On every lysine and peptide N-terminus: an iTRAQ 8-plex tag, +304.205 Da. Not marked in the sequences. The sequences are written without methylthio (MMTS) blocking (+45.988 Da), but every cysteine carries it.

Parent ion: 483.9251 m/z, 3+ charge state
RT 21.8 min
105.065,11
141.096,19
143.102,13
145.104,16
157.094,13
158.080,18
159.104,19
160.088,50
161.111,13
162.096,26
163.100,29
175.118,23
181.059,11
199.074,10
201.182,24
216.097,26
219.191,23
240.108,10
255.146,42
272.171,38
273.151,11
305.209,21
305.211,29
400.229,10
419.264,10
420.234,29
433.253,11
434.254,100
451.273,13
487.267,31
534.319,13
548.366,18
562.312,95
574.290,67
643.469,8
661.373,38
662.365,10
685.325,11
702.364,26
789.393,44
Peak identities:
* 434.25 = b1
* 562.31 = b2
* 574.29 = y5
* 789.39 = y7
* 255.15 = y2-NH3
* 661.37 = b3
* 272.17 = y2
* 487.27 = y4
* 305.21 = cleaved tag
* 702.36 = y6
* 216.10 = int SQ
* 175.12 = y1
* 534.32 = a2
* 685.33 = y6-NH3
* 400.23 = y3
Assignment: EQVSQSSQPR
Reliability: confident
Close rivals: none
PTMs: only the fixed ones
Elemental formula: C52[13C]7H100N19[15N]O22
Calculated mass: 1448.7526 Da
Error: +0.6 ppm
Backbone bonds with an ion: 9 of 9
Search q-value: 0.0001
Taxon: Homo sapiens

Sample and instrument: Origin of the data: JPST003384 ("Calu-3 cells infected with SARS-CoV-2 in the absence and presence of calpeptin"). The sample under study is from Homo sapiens. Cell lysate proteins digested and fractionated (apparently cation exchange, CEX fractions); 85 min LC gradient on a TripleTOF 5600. The sample: strain: Calu-3; material: cells. Proteolysis was carried out with trypsin. Mass spectrometer used: TripleTOF 5600.